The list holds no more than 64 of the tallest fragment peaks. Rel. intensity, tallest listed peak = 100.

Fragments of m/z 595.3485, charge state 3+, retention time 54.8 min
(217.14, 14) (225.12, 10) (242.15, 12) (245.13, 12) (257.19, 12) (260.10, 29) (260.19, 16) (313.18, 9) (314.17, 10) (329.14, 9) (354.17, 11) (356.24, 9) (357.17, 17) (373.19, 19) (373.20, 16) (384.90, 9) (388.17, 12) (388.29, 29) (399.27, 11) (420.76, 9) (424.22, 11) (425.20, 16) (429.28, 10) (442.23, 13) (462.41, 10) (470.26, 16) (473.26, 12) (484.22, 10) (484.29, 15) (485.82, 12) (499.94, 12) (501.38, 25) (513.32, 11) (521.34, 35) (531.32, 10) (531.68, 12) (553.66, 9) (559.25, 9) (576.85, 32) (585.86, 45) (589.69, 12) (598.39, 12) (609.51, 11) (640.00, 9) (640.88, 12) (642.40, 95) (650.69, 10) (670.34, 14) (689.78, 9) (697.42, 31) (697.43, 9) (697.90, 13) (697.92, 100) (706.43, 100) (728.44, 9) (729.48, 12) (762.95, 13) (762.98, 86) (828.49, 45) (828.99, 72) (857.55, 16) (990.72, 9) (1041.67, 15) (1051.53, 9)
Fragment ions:
b(3) 260.10
y(2) 260.19
int. ALQ 313.18
y(6)-18^2 356.24
b(4) 373.19
y(3) 388.29
y(7)-17^2 420.76
y(7)^2 429.28
int. QIEA 442.23
int. LQEV 470.26
b(5)-17 484.22
y(8)^2 485.82
y(4) 501.38
y(9)^2 521.34
y(10)-18^2 576.85
y(10)^2 585.86
y(11)^2 642.40
y(12)-18^2 697.42
y(12)-17^2 697.92
y(12)^2 706.43
y(6) 729.48
y(13)^2 762.98
y(14)^2 828.49
y(14)^2 M+1 828.99
y(7) 857.55
y(9) 1041.67
First choice: GAMLQIEALQEVLKKL
Assignment confidence: near certain, 99%
Molecular formula: C80H142N20O23S; Precursor error: -2.3 ppm; Share of listed intensity explained: 67%; Protein: Cocaine- and amphetamine-regulated transcript protein (Cartpt, P56388); Location: 62-77; Taxon: Mus musculus; Residues the ladder does not order: G1-A2, E11-V12, K15-L16

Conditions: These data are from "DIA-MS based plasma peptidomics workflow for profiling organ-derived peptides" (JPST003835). Taxon: Mus musculus. Recorded for this sample: material: cerebellum; extract: endogenous peptide extract. Undigested sample; no protease applied. Acquisition was done on timsTOF HT.